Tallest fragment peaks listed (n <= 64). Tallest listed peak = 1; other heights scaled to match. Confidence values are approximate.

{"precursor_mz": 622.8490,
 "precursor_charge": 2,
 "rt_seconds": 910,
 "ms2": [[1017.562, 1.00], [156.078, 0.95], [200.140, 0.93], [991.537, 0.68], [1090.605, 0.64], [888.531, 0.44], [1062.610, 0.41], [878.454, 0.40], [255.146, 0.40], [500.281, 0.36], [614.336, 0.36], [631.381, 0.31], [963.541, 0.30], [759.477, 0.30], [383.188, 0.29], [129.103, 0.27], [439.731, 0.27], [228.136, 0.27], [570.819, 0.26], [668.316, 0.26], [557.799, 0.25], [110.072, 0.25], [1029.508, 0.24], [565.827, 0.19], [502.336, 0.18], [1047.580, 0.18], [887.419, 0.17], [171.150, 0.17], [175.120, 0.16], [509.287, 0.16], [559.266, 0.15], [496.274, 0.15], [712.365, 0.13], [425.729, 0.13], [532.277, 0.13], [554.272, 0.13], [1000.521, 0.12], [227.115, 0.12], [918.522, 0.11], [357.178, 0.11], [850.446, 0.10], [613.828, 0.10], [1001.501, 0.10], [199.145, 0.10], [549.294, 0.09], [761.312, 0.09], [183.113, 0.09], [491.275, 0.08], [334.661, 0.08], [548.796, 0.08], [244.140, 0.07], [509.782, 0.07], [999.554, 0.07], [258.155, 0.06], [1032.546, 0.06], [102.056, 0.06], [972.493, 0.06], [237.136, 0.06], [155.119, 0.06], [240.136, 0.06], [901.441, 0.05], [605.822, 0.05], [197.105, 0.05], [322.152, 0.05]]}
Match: NIEEKETLIR
Chance of being right: 99%
Molecular formula: C53H93N15O19 | Calculated monoisotopic mass: 1243.6772 Da | Precursor mass error: +5.0 ppm | Bond coverage: 7 of 9 | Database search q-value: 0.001 | Protein: MarR family transcriptional regulator, 2-MHQ and catechol-resistance regulon repressor (SAMN02745219_00472, A0A1M6BPU9) | Termini: one end was not made by the enzyme
Identified fragments: 175.12 y1; 502.34 y4; 631.38 y5; 759.48 y6; 1017.56 y8; 509.29 y8²⁺; 565.83 y9²⁺; 228.14 b2; 357.18 b3; 999.55 y8-H2O; 500.28 y8-H2O²⁺; 200.14 a2; 614.34 precursor-NH3²⁺; 102.06 E immonium

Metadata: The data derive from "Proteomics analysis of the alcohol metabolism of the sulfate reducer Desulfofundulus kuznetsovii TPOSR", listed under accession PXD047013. Organism: Desulfofundulus sp. TPOSR. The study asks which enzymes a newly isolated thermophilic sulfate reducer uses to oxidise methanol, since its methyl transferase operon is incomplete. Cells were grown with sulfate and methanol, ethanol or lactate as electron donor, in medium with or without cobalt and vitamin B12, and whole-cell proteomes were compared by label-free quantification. The proteins had been digested by trypsin. MS/MS on Orbitrap Exploris 480, fragmentation by HCD.